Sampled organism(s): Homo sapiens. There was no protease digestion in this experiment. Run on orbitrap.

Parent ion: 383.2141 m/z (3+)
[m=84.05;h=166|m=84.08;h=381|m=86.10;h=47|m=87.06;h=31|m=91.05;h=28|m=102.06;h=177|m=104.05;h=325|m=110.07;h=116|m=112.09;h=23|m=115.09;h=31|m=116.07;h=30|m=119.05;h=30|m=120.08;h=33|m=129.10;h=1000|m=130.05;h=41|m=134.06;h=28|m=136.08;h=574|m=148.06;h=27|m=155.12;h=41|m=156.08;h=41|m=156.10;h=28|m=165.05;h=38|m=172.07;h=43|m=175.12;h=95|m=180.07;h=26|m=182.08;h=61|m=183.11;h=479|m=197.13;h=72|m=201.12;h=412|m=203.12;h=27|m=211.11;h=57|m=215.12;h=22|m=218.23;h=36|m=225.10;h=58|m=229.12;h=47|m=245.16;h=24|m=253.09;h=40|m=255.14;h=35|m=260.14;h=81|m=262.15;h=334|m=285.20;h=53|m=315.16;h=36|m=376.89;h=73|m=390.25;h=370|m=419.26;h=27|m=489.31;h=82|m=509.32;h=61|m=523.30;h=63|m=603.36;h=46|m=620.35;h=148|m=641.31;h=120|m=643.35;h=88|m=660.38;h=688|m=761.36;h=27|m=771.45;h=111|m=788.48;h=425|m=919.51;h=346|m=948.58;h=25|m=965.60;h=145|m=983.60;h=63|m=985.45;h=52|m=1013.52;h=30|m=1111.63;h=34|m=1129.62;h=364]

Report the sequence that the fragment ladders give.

The precursor at m/z 383.2141, charge 3+, has a neutral mass of 1146.620 Da.

y fragments, read from the C-terminus, starting with one water and one proton (19.018):
y1 175.12: +156.10 = R
y2 262.15: +87.03 = S
y3 390.25: +128.10 = K
y4 489.31: +99.06 = V
y5 603.36: +114.05 = N
y6 660.38: +57.02 = G
y7 788.48: +128.10 = K
y8 919.51: +131.03 = M
Final y -> MH+: 228.12 = a gap that fits D + L/I, or E + V (order open)

Together the steps give [gap 228.12]MKGNVKSR, with each open stretch written as its mass.

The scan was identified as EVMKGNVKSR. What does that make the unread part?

EV weighs 228.111, for the gap of 228.12.
The peptide's calculated mass is 1146.618 Da.

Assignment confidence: almost certain
Peak annotations: 84.05 immonium E-H2O, 84.08 immonium K-NH3, 87.06 immonium N, 102.06 a1, 104.05 immonium M, 112.09 immonium R-NH3, 172.07 int. GN, 175.12 y1, 201.12 a2, 211.11 b2-H2O, 229.12 b2, 245.16 y4(2+), 260.14 int. MK, 262.15 y2, 390.25 y3, 489.31 y4, 603.36 y5, 641.31 b6-H2O, 643.35 y6-NH3, 660.38 y6, 771.45 y7-NH3, 788.48 y7, 919.51 y8